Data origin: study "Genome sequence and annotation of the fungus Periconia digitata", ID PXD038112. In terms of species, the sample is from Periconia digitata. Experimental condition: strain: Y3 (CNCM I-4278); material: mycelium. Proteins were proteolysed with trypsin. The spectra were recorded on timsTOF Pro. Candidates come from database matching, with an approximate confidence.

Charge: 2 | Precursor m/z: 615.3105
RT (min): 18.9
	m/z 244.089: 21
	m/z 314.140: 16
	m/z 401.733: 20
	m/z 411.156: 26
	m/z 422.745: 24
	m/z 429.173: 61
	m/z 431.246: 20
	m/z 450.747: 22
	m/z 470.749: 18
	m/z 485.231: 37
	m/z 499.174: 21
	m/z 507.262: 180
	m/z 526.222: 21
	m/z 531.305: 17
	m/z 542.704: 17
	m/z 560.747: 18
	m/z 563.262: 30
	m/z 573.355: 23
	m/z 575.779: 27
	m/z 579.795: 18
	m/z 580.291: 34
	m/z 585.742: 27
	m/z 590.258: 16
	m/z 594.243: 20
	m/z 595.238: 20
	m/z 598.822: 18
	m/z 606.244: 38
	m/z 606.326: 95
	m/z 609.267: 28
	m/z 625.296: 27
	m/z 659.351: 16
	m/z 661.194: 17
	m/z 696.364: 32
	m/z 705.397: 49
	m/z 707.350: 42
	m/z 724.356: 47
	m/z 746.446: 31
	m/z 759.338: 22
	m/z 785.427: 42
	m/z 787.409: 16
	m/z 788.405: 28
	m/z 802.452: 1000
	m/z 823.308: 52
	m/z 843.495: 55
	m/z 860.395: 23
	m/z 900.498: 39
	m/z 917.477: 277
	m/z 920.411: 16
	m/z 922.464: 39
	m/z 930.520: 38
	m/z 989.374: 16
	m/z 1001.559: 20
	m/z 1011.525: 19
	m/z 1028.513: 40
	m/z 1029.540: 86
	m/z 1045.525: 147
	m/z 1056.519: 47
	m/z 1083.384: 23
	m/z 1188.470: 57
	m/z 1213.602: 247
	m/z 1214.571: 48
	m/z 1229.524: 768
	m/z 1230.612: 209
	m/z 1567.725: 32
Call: AEELQEVFHK, probable, 90%
Mods: none
Formula: C55H84N14O18
Theoretical neutral mass: 1228.6088 Da
Explained intensity: 5%
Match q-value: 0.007
Species: Periconia digitata
Order taken from the database: E6-V7, F8-K10
Interpreted peaks: 431.246 [y3+] | 450.747 [y7++] | 579.795 [y9++] | 659.351 [y5+] | 787.409 [y6+] | 900.498 [y7+] | 1011.525 [y8-H2O+] | 1029.540 [y8+]